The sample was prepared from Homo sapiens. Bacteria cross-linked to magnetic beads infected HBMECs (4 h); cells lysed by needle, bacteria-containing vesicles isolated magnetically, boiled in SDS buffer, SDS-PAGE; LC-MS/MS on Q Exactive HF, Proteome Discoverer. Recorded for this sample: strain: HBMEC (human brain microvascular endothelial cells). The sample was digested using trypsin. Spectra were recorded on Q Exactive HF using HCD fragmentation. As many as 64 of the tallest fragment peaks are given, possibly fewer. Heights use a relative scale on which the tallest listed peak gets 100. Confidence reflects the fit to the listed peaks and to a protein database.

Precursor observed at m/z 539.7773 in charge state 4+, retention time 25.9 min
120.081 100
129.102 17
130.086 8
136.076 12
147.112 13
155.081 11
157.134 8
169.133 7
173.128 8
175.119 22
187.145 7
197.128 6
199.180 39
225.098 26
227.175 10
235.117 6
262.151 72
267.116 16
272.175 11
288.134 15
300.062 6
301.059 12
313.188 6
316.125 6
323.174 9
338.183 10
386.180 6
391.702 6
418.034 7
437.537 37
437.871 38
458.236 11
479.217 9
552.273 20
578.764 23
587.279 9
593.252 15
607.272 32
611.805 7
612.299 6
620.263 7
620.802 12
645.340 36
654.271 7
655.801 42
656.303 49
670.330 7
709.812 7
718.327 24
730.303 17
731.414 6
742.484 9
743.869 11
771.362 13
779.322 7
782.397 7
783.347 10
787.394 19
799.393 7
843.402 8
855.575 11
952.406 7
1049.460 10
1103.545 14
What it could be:
#1 LLGGNSQFVHPSHHPEIMR (90%)
Elemental formula: C95H146N30O26S
Theoretical neutral mass: 2155.0745 Da
Mass error: +2.6 ppm
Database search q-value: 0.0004
Precursor neutral mass: 2155.080 Da
Ions assigned:
| m/z | ion |
|---|---|
| 120.081 | Imm-F |
| 175.119 | y1 |
| 199.180 | a2 |
| 227.175 | b2 |
| 316.125 | int GGNS |
| 323.174 | y5++ |
| 391.702 | y6++ |
| 552.273 | y9++ |
| 611.805 | y10-H2O++ |
| 620.802 | y10++ |
| 645.340 | y5 |
| 670.330 | y11++ |
| 743.869 | y12++ |
| 782.397 | y6 |
| 799.393 | y13-NH3++ |
| 1103.545 | y9 |